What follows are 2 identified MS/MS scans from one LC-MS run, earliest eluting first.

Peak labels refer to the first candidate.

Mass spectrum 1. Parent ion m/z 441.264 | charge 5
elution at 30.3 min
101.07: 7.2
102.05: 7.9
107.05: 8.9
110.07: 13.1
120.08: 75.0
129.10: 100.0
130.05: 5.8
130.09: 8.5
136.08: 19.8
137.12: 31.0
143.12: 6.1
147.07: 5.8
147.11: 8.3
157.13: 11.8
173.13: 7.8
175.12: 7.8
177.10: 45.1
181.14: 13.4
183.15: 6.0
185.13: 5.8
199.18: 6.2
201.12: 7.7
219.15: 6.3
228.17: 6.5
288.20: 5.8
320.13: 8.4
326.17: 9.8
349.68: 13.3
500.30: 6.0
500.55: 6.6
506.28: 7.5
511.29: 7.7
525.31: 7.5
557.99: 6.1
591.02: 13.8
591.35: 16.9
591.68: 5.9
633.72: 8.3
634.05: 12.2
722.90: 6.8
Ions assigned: 147.11 y(1) +K | 722.90 y(11) 2+ | 557.99 y(13) 3+ +VK | 591.02 y(14) 3+ +V | 633.72 y(15) 3+ +K | 129.10 y(1)-H2O | 130.09 y(1)-NH3 | 228.17 y(2)-H2O | 177.10 a(2) | 101.07 Q immonium | 120.08 F immonium | 136.08 Y immonium | 591.35 y(14) 3+ M+1 | 634.05 y(15) 3+ M+1
Suggested sequence: GFVKVVKNKAYFKRYQVK 90%
Stretches of unproven order: G1-V3, V6-K7, N8-V17

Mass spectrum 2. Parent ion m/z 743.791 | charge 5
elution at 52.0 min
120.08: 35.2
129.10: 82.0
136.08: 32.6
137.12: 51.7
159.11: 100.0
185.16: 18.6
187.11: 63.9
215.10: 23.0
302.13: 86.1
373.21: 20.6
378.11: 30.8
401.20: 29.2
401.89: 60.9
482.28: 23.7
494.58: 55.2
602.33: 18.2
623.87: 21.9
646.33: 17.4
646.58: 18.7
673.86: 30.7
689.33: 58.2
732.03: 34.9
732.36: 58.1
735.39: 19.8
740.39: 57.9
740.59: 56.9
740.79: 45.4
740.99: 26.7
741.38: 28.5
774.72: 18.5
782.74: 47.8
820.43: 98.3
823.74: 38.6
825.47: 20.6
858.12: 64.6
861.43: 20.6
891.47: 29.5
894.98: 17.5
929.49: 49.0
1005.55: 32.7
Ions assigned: 602.33 y(11) 2+ | 401.89 y(11) 3+ | 494.58 y(13) 3+ +YD | 689.33 y(19) 3+ | 732.03 y(20) 3+ +K | 774.72 y(21) 3+ +Q | 823.74 y(22) 3+ +F | 861.43 y(23) 3+ +I | 1005.55 b(9) | 623.87 b(11) 2+ +KI | 825.47 b(14) 2+ +FQK | 732.36 y(13)-H2O 2+ | 740.39 prec-NH3 5+ | 929.49 prec 4+ | 120.08 F immonium | 136.08 Y immonium | 740.59 prec-NH3 5+ M+1 | 740.79 prec-NH3 5+ M+2 | 740.99 prec-NH3 5+ M+3
Suggested sequence: YGIRGFPTIKIFQKGESPVDYDGGRTRSDIVSR 90%
Stretches of unproven order: Y1-I9, G15-D20, Y21-D22, G23-R33

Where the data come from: Species sampled: Homo sapiens. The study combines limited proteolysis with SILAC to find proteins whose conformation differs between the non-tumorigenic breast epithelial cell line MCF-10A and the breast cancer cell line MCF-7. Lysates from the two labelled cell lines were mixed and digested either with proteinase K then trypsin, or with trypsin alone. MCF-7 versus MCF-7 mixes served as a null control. Sample details: material: cell lysate; method: SILAC, Q Exactive; silac pair: MCF-10A vs MCF-7. For digestion, trypsin was used. Peptide fragmentation: HCD.